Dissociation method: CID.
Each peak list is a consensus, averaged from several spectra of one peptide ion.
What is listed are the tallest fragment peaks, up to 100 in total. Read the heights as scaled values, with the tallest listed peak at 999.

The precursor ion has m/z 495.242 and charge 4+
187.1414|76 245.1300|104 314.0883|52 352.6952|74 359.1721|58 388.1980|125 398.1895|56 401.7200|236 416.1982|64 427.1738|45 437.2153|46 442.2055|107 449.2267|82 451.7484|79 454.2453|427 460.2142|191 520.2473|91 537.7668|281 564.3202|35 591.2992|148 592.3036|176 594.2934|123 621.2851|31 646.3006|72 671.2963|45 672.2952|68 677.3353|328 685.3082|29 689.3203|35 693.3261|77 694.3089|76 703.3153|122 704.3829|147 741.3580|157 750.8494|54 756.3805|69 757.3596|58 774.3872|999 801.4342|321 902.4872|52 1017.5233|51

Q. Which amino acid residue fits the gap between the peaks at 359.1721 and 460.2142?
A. Here the gap is 101.0421, a match for threonine (T) with its residue mass of 101.0477.

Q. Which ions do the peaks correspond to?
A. 454.2453 = y4; 591.2992 = y5 +H; 704.3829 = y6 +L; 352.6952 = y6(2+); 801.4342 = y7 +P; 902.4872 = y8 +T; 451.7484 = y8(2+); 537.7668 = y10(2+) +GD; 703.3153 = y13(2+) +DSE; 245.1300 = b2 +ML; 359.1721 = b3 +N; 460.2142 = b4 +T; 437.2153 = y4-NH3; 694.3089 = y13-H2O(2+); 750.8494 = y14-H2O(2+); 442.2055 = b4-H2O; 671.2963 = b6-NH3; 388.1980 = internal-LHH

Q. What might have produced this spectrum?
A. MLNTIDSEGDTPLHHAAR, 0.99

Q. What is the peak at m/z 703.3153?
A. At m/z 703.3153 the ion is y13(2+), which denotes the last 13 residues (DSEGDTPLHHAAR), charge 2+.